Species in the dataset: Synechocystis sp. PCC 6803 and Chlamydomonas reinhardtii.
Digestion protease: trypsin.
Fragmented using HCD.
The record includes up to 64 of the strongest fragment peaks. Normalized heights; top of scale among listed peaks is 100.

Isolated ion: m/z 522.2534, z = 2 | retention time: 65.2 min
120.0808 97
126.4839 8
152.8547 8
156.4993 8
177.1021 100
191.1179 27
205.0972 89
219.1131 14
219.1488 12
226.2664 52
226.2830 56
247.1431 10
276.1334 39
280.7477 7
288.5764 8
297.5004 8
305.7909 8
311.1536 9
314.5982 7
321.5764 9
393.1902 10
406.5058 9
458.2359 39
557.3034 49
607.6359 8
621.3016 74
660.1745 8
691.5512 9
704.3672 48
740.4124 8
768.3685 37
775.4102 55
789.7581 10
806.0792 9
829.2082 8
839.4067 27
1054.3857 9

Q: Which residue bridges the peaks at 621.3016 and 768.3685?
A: Gap: 147.0669 | Match: phenylalanine (F) | Residue mass: 147.0684

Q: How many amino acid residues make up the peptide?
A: Residue count: 9.

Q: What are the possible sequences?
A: GFAFVEM(+15.99)AR - very strong

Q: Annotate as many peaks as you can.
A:
120.0808 → imm F
177.1021 → a2
191.1179 → internal FA-CO
205.0972 → b2
219.1131 → internal FA
219.1488 → internal FV-CO
247.1431 → internal FV
276.1334 → b3
311.1536 → y5(2+)
393.1902 → y3
458.2359 → y4-CH4SO
557.3034 → y5-CH4SO
621.3016 → y5
704.3672 → y6-CH4SO
768.3685 → y6
775.4102 → y7-CH4SO
839.4067 → y7

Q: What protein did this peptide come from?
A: Eukaryotic translation initiation factor 3 subunit B (CHLRE_03g190100v5, A8IRV6, Chlamydomonas reinhardtii), residues 114 to 122.

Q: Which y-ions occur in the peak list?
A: y3, y5, y6 and y7.

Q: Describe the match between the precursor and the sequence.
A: That is an error of +1.6 ppm, since the calculated m/z is 522.2526.